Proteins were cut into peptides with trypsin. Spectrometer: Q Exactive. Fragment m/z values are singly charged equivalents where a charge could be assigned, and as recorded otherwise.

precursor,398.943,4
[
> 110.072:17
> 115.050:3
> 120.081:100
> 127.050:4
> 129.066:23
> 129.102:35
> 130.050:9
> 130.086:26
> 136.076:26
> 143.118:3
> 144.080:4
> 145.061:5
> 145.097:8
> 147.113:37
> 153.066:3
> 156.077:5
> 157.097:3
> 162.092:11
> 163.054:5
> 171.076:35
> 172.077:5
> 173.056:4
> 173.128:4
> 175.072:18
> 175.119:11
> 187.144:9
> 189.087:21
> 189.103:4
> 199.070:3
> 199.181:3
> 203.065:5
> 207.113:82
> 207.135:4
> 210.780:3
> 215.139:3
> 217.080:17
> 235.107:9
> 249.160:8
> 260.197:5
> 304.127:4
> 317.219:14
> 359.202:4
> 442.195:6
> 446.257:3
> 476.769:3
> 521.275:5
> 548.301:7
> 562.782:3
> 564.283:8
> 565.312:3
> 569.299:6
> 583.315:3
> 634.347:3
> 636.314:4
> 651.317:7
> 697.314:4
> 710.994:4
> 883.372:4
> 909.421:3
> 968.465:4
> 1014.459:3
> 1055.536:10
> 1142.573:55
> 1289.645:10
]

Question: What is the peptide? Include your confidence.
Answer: TDSFSCNVRHEGLK (confidence 0.99)

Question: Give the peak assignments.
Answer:
120.081: F immonium
207.113: SF-CO internal
1142.573: y10
147.113: y1
129.102: y1-H2O
130.086: y1-NH3
189.087: a2
175.072: DS-CO internal
217.080: b2
110.072: H immonium
317.219: y3
1055.536: y9
1289.645: y11
235.107: SF internal
260.197: y2
203.065: DS internal
636.314: y11-H2O(2+)
199.070: b2-H2O
565.312: y5-H2O
562.782: y10-H2O(2+)
583.315: y5
476.769: y8(2+)
446.257: y4